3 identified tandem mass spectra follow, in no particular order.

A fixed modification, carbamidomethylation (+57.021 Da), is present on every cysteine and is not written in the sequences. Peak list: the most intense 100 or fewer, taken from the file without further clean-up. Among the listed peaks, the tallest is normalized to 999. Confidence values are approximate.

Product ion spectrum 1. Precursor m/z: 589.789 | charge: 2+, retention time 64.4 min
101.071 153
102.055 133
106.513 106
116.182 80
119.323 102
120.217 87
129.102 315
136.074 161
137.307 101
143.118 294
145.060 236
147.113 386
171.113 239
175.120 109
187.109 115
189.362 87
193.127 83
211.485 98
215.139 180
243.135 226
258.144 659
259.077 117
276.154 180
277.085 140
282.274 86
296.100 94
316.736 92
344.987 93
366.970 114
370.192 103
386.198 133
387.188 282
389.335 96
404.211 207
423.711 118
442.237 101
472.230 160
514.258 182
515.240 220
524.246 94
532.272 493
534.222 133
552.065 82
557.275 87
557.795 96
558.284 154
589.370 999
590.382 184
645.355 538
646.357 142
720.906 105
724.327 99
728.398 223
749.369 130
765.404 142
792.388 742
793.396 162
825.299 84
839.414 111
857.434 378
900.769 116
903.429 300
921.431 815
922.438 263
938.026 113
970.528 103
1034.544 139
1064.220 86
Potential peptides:
1. SGLEM(+15.99)IQQEK (confidence 0.99)
PTMs: oxidation on M5
Ions assigned: 101.071 (Imm-Q) | 102.055 (Imm-E) | 129.102 (y1-H2O) | 143.118 (internal GL-CO) | 145.060 (b2) | 147.113 (y1) | 171.113 (internal GL) | 215.139 (internal LE-CO) | 243.135 (internal LE) | 258.144 (b3) | 276.154 (y2) | 277.085 (internal EM(+15.99)) | 386.198 (y3-H2O) | 387.188 (b4) | 404.211 (y3) | 514.258 (y4-H2O) | 515.240 (y4-NH3) | 532.272 (y4) | 534.222 (b5) | 645.355 (y5) | 646.357 (y5 13C) | 792.388 (y6) | 793.396 (y6 13C) | 857.434 (y7-CH4SO) | 903.429 (b8) | 921.431 (y7) | 922.438 (y7 13C)

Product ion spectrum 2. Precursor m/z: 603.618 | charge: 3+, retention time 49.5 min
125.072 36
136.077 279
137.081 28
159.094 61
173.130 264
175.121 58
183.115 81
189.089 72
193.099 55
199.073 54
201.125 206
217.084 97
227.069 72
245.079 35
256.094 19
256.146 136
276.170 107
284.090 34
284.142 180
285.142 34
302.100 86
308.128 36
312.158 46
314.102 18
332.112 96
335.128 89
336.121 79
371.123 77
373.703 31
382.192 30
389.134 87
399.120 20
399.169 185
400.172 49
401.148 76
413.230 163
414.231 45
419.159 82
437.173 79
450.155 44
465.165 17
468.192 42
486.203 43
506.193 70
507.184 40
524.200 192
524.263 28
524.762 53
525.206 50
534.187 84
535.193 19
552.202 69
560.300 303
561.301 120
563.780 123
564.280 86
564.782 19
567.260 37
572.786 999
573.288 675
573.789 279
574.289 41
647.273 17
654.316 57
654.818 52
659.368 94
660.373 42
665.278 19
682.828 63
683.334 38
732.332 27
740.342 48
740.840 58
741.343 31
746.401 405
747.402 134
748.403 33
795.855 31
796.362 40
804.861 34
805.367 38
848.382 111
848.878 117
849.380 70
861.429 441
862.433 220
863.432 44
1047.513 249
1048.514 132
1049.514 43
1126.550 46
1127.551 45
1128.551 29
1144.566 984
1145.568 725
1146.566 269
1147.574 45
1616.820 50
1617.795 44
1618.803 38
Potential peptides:
1. ISEDGYPWDSVFHTR (confidence 0.99)
PTMs: none
Ions assigned: 136.077 (Imm-Y) | 137.081 (Imm-Y 13C) | 159.094 (Imm-W) | 173.130 (a2) | 175.121 (y1) | 183.115 (b2-H2O) | 189.089 (internal SE-CO) | 199.073 (internal SE-H2O) | 201.125 (b2) | 217.084 (internal SE) | 227.069 (internal ED-H2O) | 245.079 (internal ED) | 256.146 (internal PW-CO) | 276.170 (y2) | 284.090 (internal EDG-H2O) | 284.142 (internal PW) | 285.142 (internal PW 13C) | 302.100 (internal EDG) | 312.158 (b3-H2O) | 314.102 (internal SED-H2O) | 332.112 (internal SED) | 336.121 (internal DGY) | 373.703 (y6++) | 389.134 (internal SEDG) | 399.169 (internal PWD) | 400.172 (internal PWD 13C) | 413.230 (y3) | 414.231 (y3 13C) | 465.165 (internal EDGY) | 486.203 (internal PWDS) | 524.263 (y8++) | 560.300 (y4) | 561.301 (y4 13C) | 563.780 (y9-H2O++) | 564.280 (y9-H2O++ 13C) | 564.782 (y9-H2O++ 13C2) | 572.786 (y9++) | 573.288 (y9++ 13C) | 573.789 (y9++ 13C2) | 574.289 (y9++ 13C3) | 647.273 (b6-H2O) | 654.316 (y10++) | 654.818 (y10++ 13C) | 659.368 (y5) | 660.373 (y5 13C) | 665.278 (b6) | 682.828 (y11++) | 683.334 (y11++ 13C) | 740.342 (y12++) | 740.840 (y12++ 13C) | 741.343 (y12++ 13C2) | 746.401 (y6) | 747.402 (y6 13C) | 748.403 (y6 13C2) | 795.855 (y13-H2O++) | 796.362 (y13-H2O++ 13C) | 804.861 (y13++) | 805.367 (y13++ 13C) | 848.382 (y14++) | 848.878 (y14++ 13C) | 849.380 (y14++ 13C2) | 861.429 (y7) | 862.433 (y7 13C) | 863.432 (y7 13C2) | 1047.513 (y8) | 1048.514 (y8 13C) | 1049.514 (y8 13C2) | 1126.550 (y9-H2O) | 1127.551 (y9-H2O 13C) | 1128.551 (y9-H2O 13C2) | 1144.566 (y9) | 1145.568 (y9 13C) | 1146.566 (y9 13C2) | 1147.574 (y9 13C3)

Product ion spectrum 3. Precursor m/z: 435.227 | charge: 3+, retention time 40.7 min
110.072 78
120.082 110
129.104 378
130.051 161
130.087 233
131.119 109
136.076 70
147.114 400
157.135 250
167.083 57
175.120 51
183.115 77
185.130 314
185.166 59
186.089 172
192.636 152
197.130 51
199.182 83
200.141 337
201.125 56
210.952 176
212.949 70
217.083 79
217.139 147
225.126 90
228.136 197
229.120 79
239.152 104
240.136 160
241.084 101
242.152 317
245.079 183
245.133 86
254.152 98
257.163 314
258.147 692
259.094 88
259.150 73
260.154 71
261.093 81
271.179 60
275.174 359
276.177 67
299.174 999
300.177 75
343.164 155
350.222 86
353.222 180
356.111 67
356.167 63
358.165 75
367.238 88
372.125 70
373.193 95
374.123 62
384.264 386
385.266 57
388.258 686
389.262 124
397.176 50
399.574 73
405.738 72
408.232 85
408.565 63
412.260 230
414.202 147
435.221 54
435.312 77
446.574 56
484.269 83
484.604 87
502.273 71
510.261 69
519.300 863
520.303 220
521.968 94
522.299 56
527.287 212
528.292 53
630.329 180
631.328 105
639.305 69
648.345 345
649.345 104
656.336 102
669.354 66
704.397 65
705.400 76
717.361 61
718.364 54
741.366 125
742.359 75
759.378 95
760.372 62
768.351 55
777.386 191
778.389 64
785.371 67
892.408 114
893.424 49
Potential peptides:
1. LANIDEEMLQK (confidence 0.99)
PTMs: none
Ions assigned: 129.104 (y1-H2O) | 130.087 (y1-NH3) | 147.114 (y1) | 157.135 (a2) | 185.130 (b2) | 186.089 (internal AN) | 200.141 (internal NI-CO) | 201.125 (internal ID-CO) | 217.083 (internal DE-CO) | 217.139 (internal ML-CO) | 228.136 (internal NI) | 229.120 (internal ID) | 241.084 (internal EE-H2O) | 242.152 (internal LQ) | 245.079 (internal DE) | 245.133 (internal ML) | 257.163 (y2-H2O) | 258.147 (y2-NH3) | 259.094 (internal EE) | 259.150 (y2-NH3 13C) | 261.093 (internal EM) | 271.179 (a3) | 275.174 (y2) | 276.177 (y2 13C) | 299.174 (b3) | 300.177 (b3 13C) | 343.164 (internal NID) | 356.111 (internal DEE-H2O) | 358.165 (internal IDE) | 373.193 (internal MLQ) | 374.123 (internal DEE) | 384.264 (a4) | 385.266 (a4 13C) | 388.258 (y3) | 389.262 (y3 13C) | 412.260 (b4) | 414.202 (internal ANID) | 502.273 (y4-NH3) | 510.261 (b5-NH3) | 519.300 (y4) | 520.303 (y4 13C) | 527.287 (b5) | 528.292 (b5 13C) | 630.329 (y5-H2O) | 631.328 (y5-H2O 13C) | 639.305 (b6-NH3) | 648.345 (y5) | 649.345 (y5 13C) | 656.336 (b6) | 759.378 (y6-H2O) | 768.351 (b7-NH3) | 777.386 (y6) | 778.389 (y6 13C) | 785.371 (b7) | 892.408 (y7)

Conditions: The sample material stems from Homo sapiens. enzyme=trypsin. Fragmentation was done with HCD.